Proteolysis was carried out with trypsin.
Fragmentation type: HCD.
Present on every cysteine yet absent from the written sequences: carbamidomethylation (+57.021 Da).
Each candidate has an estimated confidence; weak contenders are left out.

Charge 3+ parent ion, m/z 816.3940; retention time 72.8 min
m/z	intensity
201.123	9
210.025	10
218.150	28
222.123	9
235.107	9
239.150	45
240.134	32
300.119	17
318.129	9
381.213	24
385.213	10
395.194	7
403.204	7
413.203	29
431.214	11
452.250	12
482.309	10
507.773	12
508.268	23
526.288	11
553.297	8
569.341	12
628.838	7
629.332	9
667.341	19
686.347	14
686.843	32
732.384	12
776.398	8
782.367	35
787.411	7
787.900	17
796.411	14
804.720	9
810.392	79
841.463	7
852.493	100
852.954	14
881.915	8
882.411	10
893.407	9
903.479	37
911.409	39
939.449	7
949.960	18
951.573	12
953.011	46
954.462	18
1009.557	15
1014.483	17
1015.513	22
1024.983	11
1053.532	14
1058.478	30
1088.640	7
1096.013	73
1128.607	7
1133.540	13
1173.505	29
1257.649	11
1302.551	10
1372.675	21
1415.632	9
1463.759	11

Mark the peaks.
218.150: y2
381.213: y3
452.250: y4
553.297: y5
667.341: y6
782.367: y7
911.409: y8
1058.478: y9
1173.505: y10
1302.551: y11
1415.632: y12
949.960: y16^2
1014.483: y17^2
1096.013: y18^2
201.123: y2-NH3
239.150: b2-H2O
240.134: b2-NH3
1015.513: b8-NH3
507.773: b8-H2O^2
508.268: b8-NH3^2
1128.607: b9-NH3
1257.649: b10-NH3
628.838: b10-H2O^2
629.332: b10-NH3^2
1372.675: b11-NH3
686.347: b11-H2O^2
686.843: b11-NH3^2
881.915: b14-H2O^2
882.411: b14-NH3^2
1024.983: b17-H2O^2
810.392: precursor-H2O^3
235.107: internal AY

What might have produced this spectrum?
QKYELRVDLEDFEN(+0.98)NTAYAK
Certainty: fairly confident, 95%

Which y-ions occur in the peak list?
y2, y3, y4, y5, y6, y7, y8, y9, y10, y11, y12, y16, y17 and y18.

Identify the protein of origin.
Microfibril-associated glycoprotein 4 (MFAP4, P55083), residues 124 to 143.

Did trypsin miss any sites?
2, located after K2 and R6.